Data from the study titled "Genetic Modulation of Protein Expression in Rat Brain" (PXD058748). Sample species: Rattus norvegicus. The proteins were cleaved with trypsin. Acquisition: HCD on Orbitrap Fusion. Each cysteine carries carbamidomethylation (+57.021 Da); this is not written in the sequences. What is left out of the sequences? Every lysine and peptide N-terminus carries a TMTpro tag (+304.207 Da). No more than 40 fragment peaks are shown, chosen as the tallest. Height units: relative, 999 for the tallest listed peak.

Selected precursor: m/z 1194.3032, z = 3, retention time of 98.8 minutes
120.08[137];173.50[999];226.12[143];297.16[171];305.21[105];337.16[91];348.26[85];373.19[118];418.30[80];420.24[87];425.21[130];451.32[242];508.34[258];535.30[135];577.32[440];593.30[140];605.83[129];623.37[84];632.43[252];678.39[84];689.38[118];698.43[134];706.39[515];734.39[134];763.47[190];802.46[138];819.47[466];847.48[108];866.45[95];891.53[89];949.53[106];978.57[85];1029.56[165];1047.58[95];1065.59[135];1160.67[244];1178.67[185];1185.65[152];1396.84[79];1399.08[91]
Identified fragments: [(451.32, "y1 +K"), (508.34, "y2 +G"), (623.37, "y3 +D"), (866.45, "y5 +DQ"), (632.43, "b3 +TIL"), (763.47, "b4 +M"), (891.53, "b5 +Q"), (978.57, "b6 +S"), (1065.59, "b7 +S"), (1178.67, "b8 +L"), (734.39, "y4-NH3"), (425.21, "y5-NH3++"), (1047.58, "b7-H2O"), (1160.67, "b8-H2O"), (297.16, "int. PQA"), (373.19, "int. LMQ"), (305.21, "cleaved tag")]
Top candidate: TILMQSSLPQAQLASIWNLSDIDQDGK
Probability correct: 0.90
Mods: only the fixed ones
Calculated monoisotopic mass: 3579.9104 Da
Precursor error: -6.3 ppm
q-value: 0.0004
Source protein: Intersectin-1 (Itsn1, Q9WVE9)
Position in protein: 247-273
Measured neutral mass: 3579.888 Da